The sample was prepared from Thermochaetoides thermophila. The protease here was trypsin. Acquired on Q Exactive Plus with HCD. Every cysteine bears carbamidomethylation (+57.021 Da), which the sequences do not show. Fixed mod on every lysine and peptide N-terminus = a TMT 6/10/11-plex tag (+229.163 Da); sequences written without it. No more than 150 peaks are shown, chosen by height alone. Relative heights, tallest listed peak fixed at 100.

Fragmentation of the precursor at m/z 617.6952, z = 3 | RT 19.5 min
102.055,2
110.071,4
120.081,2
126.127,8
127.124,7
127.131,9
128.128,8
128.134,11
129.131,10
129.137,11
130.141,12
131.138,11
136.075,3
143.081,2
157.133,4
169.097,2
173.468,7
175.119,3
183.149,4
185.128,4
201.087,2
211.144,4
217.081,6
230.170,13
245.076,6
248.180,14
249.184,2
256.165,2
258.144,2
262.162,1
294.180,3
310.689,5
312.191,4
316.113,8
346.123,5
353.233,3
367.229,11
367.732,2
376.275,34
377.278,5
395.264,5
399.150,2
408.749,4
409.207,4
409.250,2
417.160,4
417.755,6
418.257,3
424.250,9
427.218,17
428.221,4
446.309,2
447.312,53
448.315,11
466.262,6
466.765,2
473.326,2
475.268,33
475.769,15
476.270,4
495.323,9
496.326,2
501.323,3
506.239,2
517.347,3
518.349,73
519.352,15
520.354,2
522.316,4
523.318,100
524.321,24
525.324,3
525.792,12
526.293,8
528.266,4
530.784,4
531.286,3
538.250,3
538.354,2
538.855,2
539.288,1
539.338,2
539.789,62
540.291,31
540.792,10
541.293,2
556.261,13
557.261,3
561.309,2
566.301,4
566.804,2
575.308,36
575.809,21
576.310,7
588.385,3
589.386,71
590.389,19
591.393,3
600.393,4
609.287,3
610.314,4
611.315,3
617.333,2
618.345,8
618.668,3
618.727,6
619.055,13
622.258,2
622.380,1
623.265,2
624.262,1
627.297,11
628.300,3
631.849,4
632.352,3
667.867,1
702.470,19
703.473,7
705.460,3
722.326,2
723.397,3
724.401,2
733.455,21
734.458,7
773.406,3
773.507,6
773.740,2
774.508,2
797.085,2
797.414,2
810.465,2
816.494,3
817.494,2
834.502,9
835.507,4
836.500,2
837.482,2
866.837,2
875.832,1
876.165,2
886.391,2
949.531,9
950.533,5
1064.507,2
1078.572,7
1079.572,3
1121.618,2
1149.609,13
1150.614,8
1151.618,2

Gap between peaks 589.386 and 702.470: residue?
The match is leucine or isoleucine (L/I): gap 113.084, residue mass 113.084.

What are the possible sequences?
HGVPLTDEALAAAK
Confidence in the match: confident
Competing matches: -

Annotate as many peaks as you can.
b3 = 523.32; y3 = 518.35; y4 = 589.39; b8^2 = 539.79; y2 = 447.31; b9^2 = 575.31; y1 = 376.28; b7^2 = 475.27; b8^2 iso1 = 540.29; b3 iso1 = 524.32; b5 = 733.46; b9^2 iso1 = 575.81; y5 = 702.47; y4 iso1 = 590.39; int(PLTD) = 427.22; b7^2 iso1 = 475.77; y3 iso1 = 519.35; whole tag = 230.17; b9 = 1149.61; int(PLTDE) = 556.26; reporter = 130.14; int(PLTDEA) = 627.30; reporter = 129.14; b1 = 367.23; reporter = 131.14; reporter = 128.13; y2 iso1 = 448.32; reporter = 129.13; b8^2 iso2 = 540.79; b7 = 949.53; b6 = 834.50; b2 = 424.25; reporter = 127.13; a3 = 495.32; reporter = 128.13; reporter = 126.13; int(DEA) = 316.11; b9 iso1 = 1150.61; b5 iso1 = 734.46; reporter = 127.12; b9^2 iso2 = 576.31; y5 iso1 = 703.47; b8 = 1078.57; y6 = 773.51; b7-H2O^2 = 466.26; int(TD) = 217.08; int(DE) = 245.08; b6^2 = 417.76; y1 iso1 = 377.28; int(TDE) = 346.12; b4^2 = 310.69; b7 iso1 = 950.53; b9-H2O^2 = 566.30; b8-H2O^2 = 530.78; b6-H2O^2 = 408.75; b6 iso1 = 835.51; int(AL) = 185.13; int(PLTD) iso1 = 428.22; int(TDEA) = 417.16; immonium H = 110.07; b7^2 iso2 = 476.27; int(AL-CO) = 157.13; int(PL) = 211.14; b10^2 = 631.85; int(PLT) = 312.19; int(PL-CO) = 183.15; int(PLTDE) iso1 = 557.26; y4 iso2 = 591.39; b3 iso2 = 525.32; a5 = 705.46; b8 iso1 = 1079.57; b6-H2O = 816.49; b8-H2O^2 iso1 = 531.29; int(PLT-H2O) = 294.18; int(PLTDEA) iso1 = 628.30; y3-NH3 = 501.32; b6^2 iso1 = 418.26; b10^2 iso1 = 632.35; immonium E = 102.06; b7-H2O^2 iso1 = 466.77; a3 iso1 = 496.33; y6 iso1 = 774.51; b6-H2O^2 iso1 = 409.25; a9 = 1121.62; b9-H2O^2 iso1 = 566.80; int(EA) = 201.09; int(ALA) = 256.17; y3 iso2 = 520.35; b8^2 iso3 = 541.29; b9 iso2 = 1151.62; int(AA) = 143.08; b6-H2O iso1 = 817.49; b3^2 = 262.16

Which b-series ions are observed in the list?
b1, b2, b3, b4, b5, b6, b7, b8, b9 and b10.

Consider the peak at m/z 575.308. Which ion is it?
m/z 575.308 is b9^2: the first 9 residues (HGVPLTDEA), charge 2+.

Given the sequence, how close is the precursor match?
The error is -1.6 ppm, given a calculated m/z of 617.6962.